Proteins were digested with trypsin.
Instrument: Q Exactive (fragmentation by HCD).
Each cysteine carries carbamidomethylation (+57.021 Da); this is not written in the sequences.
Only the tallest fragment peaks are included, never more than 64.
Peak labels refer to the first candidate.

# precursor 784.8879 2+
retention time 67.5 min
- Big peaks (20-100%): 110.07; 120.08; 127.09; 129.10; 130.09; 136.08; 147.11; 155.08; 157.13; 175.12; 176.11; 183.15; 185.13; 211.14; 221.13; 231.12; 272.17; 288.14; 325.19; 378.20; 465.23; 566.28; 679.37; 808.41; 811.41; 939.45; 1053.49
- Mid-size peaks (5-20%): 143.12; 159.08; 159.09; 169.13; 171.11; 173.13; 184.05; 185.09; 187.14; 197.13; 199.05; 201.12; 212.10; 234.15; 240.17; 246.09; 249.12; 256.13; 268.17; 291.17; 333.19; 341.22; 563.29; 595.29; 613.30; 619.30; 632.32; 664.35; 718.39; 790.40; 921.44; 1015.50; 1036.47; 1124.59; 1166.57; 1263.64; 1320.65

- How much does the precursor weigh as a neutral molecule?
  Evaluating 2 × (m/z − 1.00728) gives 1567.761 Da.

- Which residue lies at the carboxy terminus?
  Residue: lysine (K).

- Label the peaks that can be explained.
  147.11	y(1) +K
234.15	y(2) +S
291.17	y(3) +G
378.20	y(4) +S
465.23	y(5) +S
566.28	y(6) +T
679.37	y(7) +I
808.41	y(8) +E
939.45	y(9) +M
1053.49	y(10) +N
1166.57	y(11) +L
1263.64	y(12) +P
632.32	y(12) 2+
1320.65	y(13) +G
249.12	b(2) +FT
129.10	y(1)-H2O
130.09	y(1)-NH3
790.40	y(8)-H2O
921.44	y(9)-H2O
1036.47	y(10)-NH3
231.12	b(2)-H2O
288.14	b(3)-H2O
613.30	b(6)-NH3
221.13	a(2)
127.09	int. GP-CO
155.08	int. GP
159.08	int. TG
183.15	int. PL-CO
211.14	int. PL
246.09	int. NM
256.13	int. TGP
268.17	int. GPL
325.19	int. PLN
120.08	immonium F

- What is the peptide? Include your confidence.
  FTGPLNMEITSSGSK (0.99)

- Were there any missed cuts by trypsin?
  Missed cleavages: none.

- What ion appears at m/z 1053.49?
  The peak at m/z 1053.49 is y(10): the last 10 residues (NMEITSSGSK), charge 1+.

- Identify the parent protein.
  Putative assembly protein (KsCSTR_37230, Q1Q6A1, Kuenenia stuttgartiensis), residues 393 to 407.

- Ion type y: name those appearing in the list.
  y1, y2, y3, y4, y5, y6, y7, y8, y9, y10, y11, y12 and y13.